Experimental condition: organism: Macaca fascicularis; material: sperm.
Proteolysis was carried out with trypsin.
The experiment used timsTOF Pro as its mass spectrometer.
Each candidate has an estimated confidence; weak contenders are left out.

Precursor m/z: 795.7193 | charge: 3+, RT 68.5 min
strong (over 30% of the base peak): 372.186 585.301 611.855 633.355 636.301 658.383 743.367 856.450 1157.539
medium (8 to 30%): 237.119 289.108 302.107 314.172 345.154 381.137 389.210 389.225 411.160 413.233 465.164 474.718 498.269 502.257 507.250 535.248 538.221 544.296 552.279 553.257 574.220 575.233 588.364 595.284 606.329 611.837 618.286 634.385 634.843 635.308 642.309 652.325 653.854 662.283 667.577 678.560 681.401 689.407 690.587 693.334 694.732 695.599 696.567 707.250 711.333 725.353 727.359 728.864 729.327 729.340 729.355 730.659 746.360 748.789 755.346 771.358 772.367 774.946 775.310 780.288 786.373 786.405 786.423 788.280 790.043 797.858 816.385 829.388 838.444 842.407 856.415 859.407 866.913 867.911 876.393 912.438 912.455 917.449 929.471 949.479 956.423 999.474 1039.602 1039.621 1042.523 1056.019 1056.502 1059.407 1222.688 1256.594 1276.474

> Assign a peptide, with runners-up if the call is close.
QFLYTYIAEVDGEISASHVSR
How sure: 0.99

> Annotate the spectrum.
{"498.269": "y4", "585.301": "y5", "743.367": "y7", "372.186": "y7^2+", "856.450": "y8", "1042.523": "y10", "1157.539": "y11", "1256.594": "y12", "693.334": "y13^2+", "728.864": "y14^2+", "866.913": "y16^2+", "917.449": "y17^2+", "389.225": "b3", "552.279": "b4", "816.385": "b6", "929.471": "b7", "725.353": "y7-H2O", "838.444": "y8-H2O", "535.248": "b4-NH3", "635.308": "b5-H2O", "636.301": "b5-NH3", "912.455": "b7-NH3", "790.043": "precursor-NH3^3+", "413.233": "IAEV internal"}

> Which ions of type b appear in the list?
b3, b4, b6 and b7.

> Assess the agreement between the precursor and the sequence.
Calculation gives m/z 795.7289, hence an error of -12.1 ppm.